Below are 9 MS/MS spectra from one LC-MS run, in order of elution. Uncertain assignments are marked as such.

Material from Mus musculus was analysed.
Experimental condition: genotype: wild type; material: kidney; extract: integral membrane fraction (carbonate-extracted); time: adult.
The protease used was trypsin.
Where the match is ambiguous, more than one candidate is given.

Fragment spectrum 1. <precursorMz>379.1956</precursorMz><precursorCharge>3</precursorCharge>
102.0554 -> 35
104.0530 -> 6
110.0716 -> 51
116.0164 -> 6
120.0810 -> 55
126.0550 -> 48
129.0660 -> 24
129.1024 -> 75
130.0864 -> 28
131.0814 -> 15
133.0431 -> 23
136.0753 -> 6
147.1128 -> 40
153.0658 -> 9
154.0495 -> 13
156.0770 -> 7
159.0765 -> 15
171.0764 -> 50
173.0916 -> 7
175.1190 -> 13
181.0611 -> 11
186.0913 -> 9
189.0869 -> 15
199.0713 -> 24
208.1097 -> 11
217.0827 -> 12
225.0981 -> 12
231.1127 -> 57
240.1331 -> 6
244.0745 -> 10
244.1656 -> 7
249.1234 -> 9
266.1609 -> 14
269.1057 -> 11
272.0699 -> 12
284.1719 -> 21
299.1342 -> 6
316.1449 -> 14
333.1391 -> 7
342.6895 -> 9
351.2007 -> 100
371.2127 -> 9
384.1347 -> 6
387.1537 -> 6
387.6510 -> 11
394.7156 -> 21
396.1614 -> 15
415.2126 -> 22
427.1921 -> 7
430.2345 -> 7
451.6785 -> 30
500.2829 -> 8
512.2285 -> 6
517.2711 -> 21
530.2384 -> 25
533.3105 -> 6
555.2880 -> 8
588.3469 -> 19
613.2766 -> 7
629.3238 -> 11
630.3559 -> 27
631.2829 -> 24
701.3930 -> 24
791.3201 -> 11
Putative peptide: EFASP(+15.99)GQQKK (0.90)
Chemical formula: C49H78N14O17
Mass error: -1.7 ppm
Backbone bonds with an ion: 5 of 9
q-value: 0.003
Source protein: Voltage-gated monoatomic cation channel TMEM109 (Tmem109, Q3UBX0)
Fragment matches:
| m/z | ion |
|---|---|
| 102.0554 | a1 |
| 120.0810 | immonium F |
| 129.1024 | y1-H2O |
| 130.0864 | y1-NH3 |
| 147.1128 | y1 |
| 249.1234 | a2 |
| 299.1342 | P(+15.99)GQ internal |
| 342.6895 | y6-NH3 2+ |
| 351.2007 | y6 2+ |
| 394.7156 | y7 2+ |
| 427.1921 | P(+15.99)GQQ internal |
| 430.2345 | y8 2+ |
| 555.2880 | P(+15.99)GQQK internal |
| 588.3469 | y5 |
| 701.3930 | y6 |

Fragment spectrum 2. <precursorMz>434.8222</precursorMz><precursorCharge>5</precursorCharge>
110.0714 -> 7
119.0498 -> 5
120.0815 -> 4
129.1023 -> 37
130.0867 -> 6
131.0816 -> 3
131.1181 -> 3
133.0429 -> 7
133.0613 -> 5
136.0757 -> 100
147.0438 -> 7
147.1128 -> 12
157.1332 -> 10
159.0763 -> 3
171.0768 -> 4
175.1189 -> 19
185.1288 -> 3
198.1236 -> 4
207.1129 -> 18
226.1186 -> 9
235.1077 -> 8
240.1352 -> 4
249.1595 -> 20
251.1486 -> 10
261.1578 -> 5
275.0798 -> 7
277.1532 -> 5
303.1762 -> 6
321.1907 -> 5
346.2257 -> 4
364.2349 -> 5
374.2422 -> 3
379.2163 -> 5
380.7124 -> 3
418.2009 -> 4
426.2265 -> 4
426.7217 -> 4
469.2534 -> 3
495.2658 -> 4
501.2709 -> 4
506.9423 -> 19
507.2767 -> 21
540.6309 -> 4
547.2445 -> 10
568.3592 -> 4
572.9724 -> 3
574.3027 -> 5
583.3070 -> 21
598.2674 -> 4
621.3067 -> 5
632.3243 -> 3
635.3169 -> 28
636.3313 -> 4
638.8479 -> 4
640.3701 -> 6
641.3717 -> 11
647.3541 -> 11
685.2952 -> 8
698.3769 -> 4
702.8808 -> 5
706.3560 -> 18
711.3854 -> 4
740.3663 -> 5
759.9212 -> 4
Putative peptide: YLC(+57.02)NTPQKPNDRDH(+57.02)KVK (0.40); alternatively YLC(+57.02)NTPQKPNDRDHK(+57.02)VK (0.25)
Fragment matches for the leading candidate:
| m/z | ion |
|---|---|
| 110.0714 | immonium H |
| 129.1023 | y1-H2O |
| 130.0867 | y1-NH3 |
| 133.0429 | immonium C(cam) |
| 136.0757 | immonium Y |
| 147.1128 | y1 |
| 249.1595 | a2 |
| 277.1532 | b2 |
| 506.9423 | y12 3+ |
| 507.2767 | y12 3+ isotope |
| 540.6309 | y13 3+ |
| 568.3592 | y4 |
| 574.3027 | y9-H2O 2+ |
| 583.3070 | y9 2+ |
| 638.8479 | y10-NH3 2+ |
| 647.3541 | y10 2+ |
| 711.3854 | y11 2+ |

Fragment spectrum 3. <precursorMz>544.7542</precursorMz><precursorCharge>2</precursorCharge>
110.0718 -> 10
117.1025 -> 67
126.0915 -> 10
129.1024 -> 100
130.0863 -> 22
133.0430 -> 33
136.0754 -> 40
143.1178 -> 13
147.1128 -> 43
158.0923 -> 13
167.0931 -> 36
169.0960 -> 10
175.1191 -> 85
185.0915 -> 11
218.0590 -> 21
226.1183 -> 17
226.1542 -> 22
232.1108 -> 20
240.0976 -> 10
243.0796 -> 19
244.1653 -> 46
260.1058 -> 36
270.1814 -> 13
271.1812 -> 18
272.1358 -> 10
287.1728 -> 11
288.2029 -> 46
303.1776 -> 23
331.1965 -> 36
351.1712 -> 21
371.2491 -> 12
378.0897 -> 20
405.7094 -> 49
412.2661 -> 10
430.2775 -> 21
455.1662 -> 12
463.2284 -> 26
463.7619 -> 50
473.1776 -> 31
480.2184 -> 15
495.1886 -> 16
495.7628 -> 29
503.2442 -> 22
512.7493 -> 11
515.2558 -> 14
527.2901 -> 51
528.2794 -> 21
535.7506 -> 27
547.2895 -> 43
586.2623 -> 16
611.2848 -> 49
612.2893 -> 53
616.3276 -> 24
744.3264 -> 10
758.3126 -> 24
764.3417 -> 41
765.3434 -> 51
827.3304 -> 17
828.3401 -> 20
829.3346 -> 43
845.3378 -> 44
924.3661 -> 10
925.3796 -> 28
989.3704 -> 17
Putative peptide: YDH(+57.02)LGDSPK (0.75)
Fragment matches:
| m/z | ion |
|---|---|
| 110.0718 | immonium H |
| 129.1024 | y1-H2O |
| 130.0863 | y1-NH3 |
| 136.0754 | immonium Y |
| 147.1128 | y1 |
| 226.1542 | y2-H2O |
| 244.1653 | y2 |
| 331.1965 | y3 |
| 405.7094 | y7 2+ |
| 455.1662 | b3-H2O |
| 463.2284 | y8 2+ |
| 473.1776 | b3 |
| 480.2184 | DH(+57.02)LG internal |
| 503.2442 | y5 |
| 535.7506 | precursor-H2O 2+ |
| 586.2623 | b4 |
| 616.3276 | y6 |
| 758.3126 | b6 |
| 827.3304 | b7-H2O |
| 845.3378 | b7 |

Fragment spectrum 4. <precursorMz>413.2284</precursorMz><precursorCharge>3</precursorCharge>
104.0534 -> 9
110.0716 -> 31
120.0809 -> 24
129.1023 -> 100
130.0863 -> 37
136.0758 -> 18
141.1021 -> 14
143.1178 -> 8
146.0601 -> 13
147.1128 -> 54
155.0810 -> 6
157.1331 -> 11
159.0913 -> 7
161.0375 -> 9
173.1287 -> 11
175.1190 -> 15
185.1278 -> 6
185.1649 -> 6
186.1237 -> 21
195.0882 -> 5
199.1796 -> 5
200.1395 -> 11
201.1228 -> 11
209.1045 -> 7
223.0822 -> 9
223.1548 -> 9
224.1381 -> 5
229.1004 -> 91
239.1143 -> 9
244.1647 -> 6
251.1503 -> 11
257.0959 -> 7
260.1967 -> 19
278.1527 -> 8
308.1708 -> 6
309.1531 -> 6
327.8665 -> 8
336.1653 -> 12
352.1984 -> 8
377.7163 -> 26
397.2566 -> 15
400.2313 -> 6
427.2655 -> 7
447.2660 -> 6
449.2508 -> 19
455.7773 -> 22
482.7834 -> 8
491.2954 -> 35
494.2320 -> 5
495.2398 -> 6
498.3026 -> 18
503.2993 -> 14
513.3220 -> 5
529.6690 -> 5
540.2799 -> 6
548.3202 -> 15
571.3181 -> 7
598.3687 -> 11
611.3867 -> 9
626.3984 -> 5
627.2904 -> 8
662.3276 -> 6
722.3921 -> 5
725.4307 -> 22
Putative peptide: C(+39.99)LAGKNLTHIK (0.75)
Fragment matches:
| m/z | ion |
|---|---|
| 110.0716 | immonium H |
| 129.1023 | y1-H2O |
| 130.0863 | y1-NH3 |
| 147.1128 | y1 |
| 157.1331 | LA-CO internal |
| 185.1278 | LA internal |
| 186.1237 | GK internal |
| 223.1548 | HI-CO internal |
| 229.1004 | a2 |
| 239.1143 | TH internal |
| 251.1503 | HI internal |
| 257.0959 | b2 |
| 260.1967 | y2 |
| 327.8665 | y9 3+ |
| 352.1984 | LTH internal |
| 397.2566 | y3 |
| 427.2655 | y7 2+ |
| 447.2660 | y8-NH3 2+ |
| 455.7773 | y8 2+ |
| 482.7834 | y9-NH3 2+ |
| 491.2954 | y9 2+ |
| 495.2398 | b5-H2O |
| 498.3026 | y4 |
| 611.3867 | y5 |
| 627.2904 | b6 |
| 725.4307 | y6 |

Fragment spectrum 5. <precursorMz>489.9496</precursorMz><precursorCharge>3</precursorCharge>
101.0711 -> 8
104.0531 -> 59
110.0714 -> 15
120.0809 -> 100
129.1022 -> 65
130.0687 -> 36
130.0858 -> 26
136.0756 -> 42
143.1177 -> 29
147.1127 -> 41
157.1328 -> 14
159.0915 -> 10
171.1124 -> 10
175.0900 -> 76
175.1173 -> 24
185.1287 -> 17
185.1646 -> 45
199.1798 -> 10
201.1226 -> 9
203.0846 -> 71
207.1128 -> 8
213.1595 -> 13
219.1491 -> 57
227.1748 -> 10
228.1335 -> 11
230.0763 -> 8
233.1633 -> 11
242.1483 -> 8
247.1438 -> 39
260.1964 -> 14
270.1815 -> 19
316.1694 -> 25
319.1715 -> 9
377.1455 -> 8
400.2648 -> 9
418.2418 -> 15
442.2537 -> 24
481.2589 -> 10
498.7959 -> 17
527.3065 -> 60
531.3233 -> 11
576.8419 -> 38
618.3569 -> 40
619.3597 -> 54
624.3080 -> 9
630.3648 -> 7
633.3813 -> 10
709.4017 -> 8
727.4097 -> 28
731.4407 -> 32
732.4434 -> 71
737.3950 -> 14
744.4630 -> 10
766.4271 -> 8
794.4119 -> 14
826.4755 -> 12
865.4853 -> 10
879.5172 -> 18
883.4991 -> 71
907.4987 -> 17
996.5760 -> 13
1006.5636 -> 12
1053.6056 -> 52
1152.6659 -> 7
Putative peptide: MALVGLGVSH(+57.02)SVLK (0.70)
Fragment matches:
| m/z | ion |
|---|---|
| 104.0531 | immonium M |
| 110.0714 | immonium H |
| 129.1022 | y1-H2O |
| 130.0858 | y1-NH3 |
| 143.1177 | GL-CO internal |
| 147.1127 | y1 |
| 157.1328 | AL-CO internal |
| 171.1124 | GL internal |
| 175.0900 | a2 |
| 185.1287 | AL internal |
| 185.1646 | LV-CO internal |
| 203.0846 | b2 |
| 213.1595 | LV internal |
| 228.1335 | GLG internal |
| 260.1964 | y2 |
| 270.1815 | LVG internal |
| 316.1694 | b3 |
| 442.2537 | y8 2+ |
| 498.7959 | y9 2+ |
| 527.3065 | y10 2+ |
| 576.8419 | y11 2+ |
| 633.3813 | y12 2+ |
| 709.4017 | y6-H2O |
| 727.4097 | y6 |
| 826.4755 | y7 |
| 865.4853 | y8-H2O |
| 883.4991 | y8 |
| 996.5760 | y9 |
| 1053.6056 | y10 |
| 1152.6659 | y11 |

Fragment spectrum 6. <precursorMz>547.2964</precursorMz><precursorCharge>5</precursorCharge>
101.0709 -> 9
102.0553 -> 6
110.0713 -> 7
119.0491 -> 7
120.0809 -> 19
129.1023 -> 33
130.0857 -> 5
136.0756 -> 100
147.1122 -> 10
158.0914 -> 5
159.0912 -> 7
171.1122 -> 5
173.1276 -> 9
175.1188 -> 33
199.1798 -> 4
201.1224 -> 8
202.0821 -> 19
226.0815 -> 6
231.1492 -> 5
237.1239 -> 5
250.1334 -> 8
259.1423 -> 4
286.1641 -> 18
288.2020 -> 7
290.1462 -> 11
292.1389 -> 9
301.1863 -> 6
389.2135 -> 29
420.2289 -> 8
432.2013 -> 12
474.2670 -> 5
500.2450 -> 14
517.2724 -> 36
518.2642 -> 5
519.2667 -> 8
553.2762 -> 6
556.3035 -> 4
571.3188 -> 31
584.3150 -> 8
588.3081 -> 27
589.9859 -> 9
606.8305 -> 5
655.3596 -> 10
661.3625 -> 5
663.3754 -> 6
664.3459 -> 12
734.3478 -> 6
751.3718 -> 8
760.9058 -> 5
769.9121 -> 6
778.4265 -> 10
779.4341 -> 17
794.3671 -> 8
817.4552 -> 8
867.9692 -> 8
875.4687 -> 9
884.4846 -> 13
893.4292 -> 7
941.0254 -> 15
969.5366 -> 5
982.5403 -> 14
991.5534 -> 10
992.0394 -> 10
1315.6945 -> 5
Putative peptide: KTPH(+57.02)KPFLLFRDETLTYAQVDR (0.15); alternatively KTPHK(+57.02)PFLLFRDETLTYAQVDR (0.10)
Fragment matches for the leading candidate:
| m/z | ion |
|---|---|
| 101.0709 | immonium Q |
| 102.0553 | immonium E |
| 110.0713 | immonium H |
| 120.0809 | immonium F |
| 136.0756 | immonium Y |
| 158.0914 | y1-NH3 |
| 175.1188 | y1 |
| 250.1334 | y4-H2O 2+ |
| 259.1423 | y4 2+ |
| 290.1462 | y2 |
| 292.1389 | PH(+57.02) internal |
| 389.2135 | y3 |
| 500.2450 | y4-NH3 |
| 517.2724 | y4 |
| 556.3035 | b13 3+ |
| 588.3081 | y5 |
| 589.9859 | b14 3+ |
| 661.3625 | b16 3+ |
| 734.3478 | y6-NH3 |
| 751.3718 | y6 |
| 875.4687 | b14-H2O 2+ |
| 884.4846 | b14 2+ |
| 941.0254 | b15 2+ |
| 982.5403 | b16-H2O 2+ |
| 991.5534 | b16 2+ |

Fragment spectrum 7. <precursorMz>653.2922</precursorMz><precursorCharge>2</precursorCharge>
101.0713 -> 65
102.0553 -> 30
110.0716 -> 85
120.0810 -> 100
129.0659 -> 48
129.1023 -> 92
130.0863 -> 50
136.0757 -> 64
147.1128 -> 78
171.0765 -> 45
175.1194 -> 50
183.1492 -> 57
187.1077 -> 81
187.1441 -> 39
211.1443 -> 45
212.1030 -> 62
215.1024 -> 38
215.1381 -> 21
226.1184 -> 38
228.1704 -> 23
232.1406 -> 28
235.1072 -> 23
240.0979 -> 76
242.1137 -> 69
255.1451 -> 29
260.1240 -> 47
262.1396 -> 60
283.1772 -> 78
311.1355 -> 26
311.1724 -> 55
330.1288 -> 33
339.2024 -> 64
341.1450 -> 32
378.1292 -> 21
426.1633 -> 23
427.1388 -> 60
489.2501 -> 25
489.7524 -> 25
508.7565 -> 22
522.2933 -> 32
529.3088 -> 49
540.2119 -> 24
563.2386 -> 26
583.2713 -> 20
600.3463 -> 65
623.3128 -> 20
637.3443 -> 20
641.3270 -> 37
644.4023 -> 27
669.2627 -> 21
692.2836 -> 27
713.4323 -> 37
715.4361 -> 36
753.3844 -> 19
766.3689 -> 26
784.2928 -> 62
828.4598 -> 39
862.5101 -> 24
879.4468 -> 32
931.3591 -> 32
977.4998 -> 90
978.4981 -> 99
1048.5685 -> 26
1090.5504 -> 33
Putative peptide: (+27.99)-TC(+57.02)HLEDFLDK (0.80); alternatively T(+27.99)C(+57.02)HLEDFLDK (0.10)
Source protein: Sodium-dependent neutral amino acid transporter B(0)AT3 (Slc6a18, O88576)
Fragment matches for the leading candidate:
| m/z | ion |
|---|---|
| 102.0553 | a1 |
| 110.0716 | immonium H |
| 120.0810 | immonium F |
| 129.1023 | y1-H2O |
| 130.0863 | y1-NH3 |
| 147.1128 | y1 |
| 262.1396 | y2 |
| 427.1388 | b3 |
| 508.7565 | y8 2+ |
| 522.2933 | y4 |
| 669.2627 | b5 |
| 766.3689 | y6 |
| 784.2928 | b6 |
| 879.4468 | y7 |
| 931.3591 | b7 |

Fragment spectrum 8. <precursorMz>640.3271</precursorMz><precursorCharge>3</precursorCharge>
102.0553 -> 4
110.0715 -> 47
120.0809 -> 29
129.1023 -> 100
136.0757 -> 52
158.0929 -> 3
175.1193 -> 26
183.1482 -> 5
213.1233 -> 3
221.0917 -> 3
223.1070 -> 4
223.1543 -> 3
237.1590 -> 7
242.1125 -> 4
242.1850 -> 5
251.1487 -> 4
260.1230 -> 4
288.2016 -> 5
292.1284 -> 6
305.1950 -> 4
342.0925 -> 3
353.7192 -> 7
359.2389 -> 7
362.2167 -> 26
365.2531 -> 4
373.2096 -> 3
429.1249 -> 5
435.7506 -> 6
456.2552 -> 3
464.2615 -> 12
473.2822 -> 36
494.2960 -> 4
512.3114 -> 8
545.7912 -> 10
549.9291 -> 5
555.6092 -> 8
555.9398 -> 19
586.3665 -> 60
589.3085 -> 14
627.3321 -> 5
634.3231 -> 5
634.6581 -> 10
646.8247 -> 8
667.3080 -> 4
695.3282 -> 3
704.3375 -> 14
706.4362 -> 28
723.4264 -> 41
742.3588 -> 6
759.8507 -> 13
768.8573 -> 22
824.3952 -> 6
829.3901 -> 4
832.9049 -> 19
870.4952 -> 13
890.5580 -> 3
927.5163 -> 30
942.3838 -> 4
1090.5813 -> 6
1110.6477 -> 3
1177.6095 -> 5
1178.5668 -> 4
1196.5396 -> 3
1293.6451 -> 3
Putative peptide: (+27.99)-LLKEDDSYGFHLNAIR (0.85)
Chemical formula: C86H131N23O27
Mass error: +0.5 ppm
Backbone bonds with an ion: 14 of 15
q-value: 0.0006
Source protein: Na(+)/H(+) exchange regulatory cofactor NHE-RF3 (Pdzk1, Q9JIL4)
Fragment matches:
| m/z | ion |
|---|---|
| 102.0553 | immonium E |
| 110.0715 | immonium H |
| 120.0809 | immonium F |
| 136.0757 | immonium Y |
| 158.0929 | y1-NH3 |
| 175.1193 | y1 |
| 221.0917 | YG internal |
| 223.1543 | HL-CO internal |
| 237.1590 | b2-H2O |
| 242.1850 | LK internal |
| 251.1487 | HL internal |
| 288.2016 | y2 |
| 359.2389 | y3 |
| 362.2167 | y6 2+ |
| 365.2531 | b3-H2O |
| 435.7506 | y7 2+ |
| 456.2552 | y4-NH3 |
| 464.2615 | y8 2+ |
| 473.2822 | y4 |
| 494.2960 | b4-H2O |
| 512.3114 | b4 |
| 545.7912 | y9 2+ |
| 555.6092 | y14 3+ |
| 586.3665 | y5 |
| 589.3085 | y10 2+ |
| 627.3321 | b5 |
| 634.3231 | precursor-H2O 3+ |
| 634.6581 | precursor-NH3 3+ |
| 646.8247 | y11 2+ |
| 667.3080 | b11 2+ |
| 695.3282 | y12-H2O 2+ |
| 704.3375 | y12 2+ |
| 723.4264 | y6 |
| 742.3588 | b6 |
| 759.8507 | y13-H2O 2+ |
| 768.8573 | y13 2+ |
| 824.3952 | y14-NH3 2+ |
| 829.3901 | b7 |
| 832.9049 | y14 2+ |
| 870.4952 | y7 |
| 927.5163 | y8 |
| 1090.5813 | y9 |
| 1177.6095 | y10 |
| 1196.5396 | b10 |

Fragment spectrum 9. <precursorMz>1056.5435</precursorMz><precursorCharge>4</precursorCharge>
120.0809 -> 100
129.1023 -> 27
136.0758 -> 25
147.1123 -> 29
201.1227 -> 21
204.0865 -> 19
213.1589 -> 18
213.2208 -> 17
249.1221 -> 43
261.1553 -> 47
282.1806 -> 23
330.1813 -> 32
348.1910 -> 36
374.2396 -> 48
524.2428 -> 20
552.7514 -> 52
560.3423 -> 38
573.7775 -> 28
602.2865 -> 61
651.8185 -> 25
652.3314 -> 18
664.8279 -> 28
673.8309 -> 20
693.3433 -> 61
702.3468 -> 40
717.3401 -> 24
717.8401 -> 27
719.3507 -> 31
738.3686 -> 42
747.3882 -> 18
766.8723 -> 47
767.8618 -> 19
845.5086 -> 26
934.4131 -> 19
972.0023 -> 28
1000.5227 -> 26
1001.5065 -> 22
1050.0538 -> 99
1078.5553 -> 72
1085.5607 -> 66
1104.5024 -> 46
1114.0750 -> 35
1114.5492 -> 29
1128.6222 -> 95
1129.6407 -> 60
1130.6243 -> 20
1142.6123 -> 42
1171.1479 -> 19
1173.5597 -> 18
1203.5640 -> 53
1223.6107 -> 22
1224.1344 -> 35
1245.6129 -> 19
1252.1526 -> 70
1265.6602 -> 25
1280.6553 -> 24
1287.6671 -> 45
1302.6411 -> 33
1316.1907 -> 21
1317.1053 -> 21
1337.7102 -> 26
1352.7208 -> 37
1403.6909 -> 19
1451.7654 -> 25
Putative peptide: SEC(+57.02)TK(+57.02)AEQLVVTFVAGYIAGVFC(+57.02)AIVSHPADSVVSVLNK (0.25); alternatively SE(+57.02)C(+57.02)TKAEQLVVTFVAGYIAGVFC(+57.02)AIVSHPADSVVSVLNK (0.05); alternatively SEC(+57.02)TKAE(+57.02)QLVVTFVAGYIAGVFC(+57.02)AIVSHPADSVVSVLNK (0.05)
Fragment matches for the leading candidate:
| m/z | ion |
|---|---|
| 120.0809 | immonium F |
| 129.1023 | y1-H2O |
| 136.0758 | immonium Y |
| 147.1123 | y1 |
| 201.1227 | VT internal |
| 213.1589 | LV internal |
| 249.1221 | TF internal |
| 261.1553 | y2 |
| 330.1813 | VTF-H2O internal |
| 348.1910 | VTF internal |
| 374.2396 | y3 |
| 552.7514 | b9 2+ |
| 560.3423 | y5 |
| 602.2865 | b10 2+ |
| 651.8185 | b11 2+ |
| 693.3433 | b12-H2O 2+ |
| 702.3468 | b12 2+ |
| 766.8723 | b13-H2O 2+ |
| 845.5086 | y8 |
| 972.0023 | y18 2+ |
| 1050.0538 | y20 2+ |
| 1085.5607 | y21 2+ |
| 1104.5024 | b9 |
| 1128.6222 | y11 |
| 1203.5640 | b10 |
| 1252.1526 | y24 2+ |
| 1265.6602 | y12 |
| 1287.6671 | y25 2+ |
| 1302.6411 | b11 |
| 1352.7208 | y13 |
| 1403.6909 | b12 |
| 1451.7654 | y14 |